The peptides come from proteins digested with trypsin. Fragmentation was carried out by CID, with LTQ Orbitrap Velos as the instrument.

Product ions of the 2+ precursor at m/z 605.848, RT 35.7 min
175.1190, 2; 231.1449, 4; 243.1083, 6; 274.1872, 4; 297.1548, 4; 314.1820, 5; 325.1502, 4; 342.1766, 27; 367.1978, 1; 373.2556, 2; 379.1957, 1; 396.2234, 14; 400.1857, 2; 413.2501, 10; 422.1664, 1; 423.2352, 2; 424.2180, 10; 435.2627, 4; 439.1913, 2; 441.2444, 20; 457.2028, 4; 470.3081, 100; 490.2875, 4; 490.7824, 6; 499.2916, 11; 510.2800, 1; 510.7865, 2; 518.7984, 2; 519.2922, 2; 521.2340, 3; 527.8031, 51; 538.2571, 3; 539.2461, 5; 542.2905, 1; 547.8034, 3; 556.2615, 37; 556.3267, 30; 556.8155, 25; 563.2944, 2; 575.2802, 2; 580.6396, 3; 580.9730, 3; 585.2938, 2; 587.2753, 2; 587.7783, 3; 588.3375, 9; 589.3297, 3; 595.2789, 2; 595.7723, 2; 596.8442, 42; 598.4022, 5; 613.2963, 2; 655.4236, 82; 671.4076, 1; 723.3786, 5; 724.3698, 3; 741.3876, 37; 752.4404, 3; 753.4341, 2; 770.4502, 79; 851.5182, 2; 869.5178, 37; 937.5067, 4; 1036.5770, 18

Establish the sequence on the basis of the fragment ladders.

Precursor record: m/z 605.848 | charge 2+ | neutral mass 1209.681 Da.

y series, reading in from the C-terminus, initial value water plus a proton (19.018):
y1 175.1190: +156.1012 = R
y2 274.1872: +99.0682 = V
y3 373.2556: +99.0684 = V
y4 470.3081: +97.0525 = P
y5 598.4022: +128.0941 = K
y6 655.4236: +57.0214 = G
y7 770.4502: +115.0266 = D
y8 869.5178: +99.0676 = V
From the final y ion to the whole peptide (MH+): 341.17 = a stretch of undetermined residues

Beginning at a proton (1.007), read the b ions from the N-terminus:
b? 342.1766: +341.1693 = a stretch of undetermined residues
b? 441.2444: +99.0678 = V
b? 613.2963: +172.0519 = tentatively D + G, order unknown
b? 741.3876: +128.0913 = K
b? 937.5067: +196.1191 = tentatively P + V, order unknown
b? 1036.5770: +99.0703 = V
Last b ion to whole peptide (MH+, less water): 156.10 = R

Partial sequence: <gap 341.1693>VDGKPVVR.

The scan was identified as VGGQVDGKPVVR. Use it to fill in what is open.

VGGQ accounts for the 341.1693 gap (calc. 341.170).
The peptide's calculated mass is 1209.683 Da.

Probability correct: 99%
Annotated peaks:
175.1190: y1
274.1872: y2
373.2556: y3
470.3081: y4
598.4022: y5
655.4236: y6
770.4502: y7
869.5178: y8
435.2627: y8^2
499.2916: y9^2
527.8031: y10^2
342.1766: b4
441.2444: b5
613.2963: b7
741.3876: b8
937.5067: b10
1036.5770: b11
752.4404: y7-18
490.2875: y9-18^2
490.7824: y9-17^2
519.2922: y10-17^2
547.8034: y11-17^2
325.1502: b4-17
423.2352: b5-18
424.2180: b5-17
538.2571: b6-18
539.2461: b6-17
595.2789: b7-18
723.3786: b8-18
510.2800: b11-17^2
314.1820: a4
413.2501: a5
585.2938: a7
596.8442: p-18^2
243.1083: internal-GGQ
510.7865: b11-17^2 iso1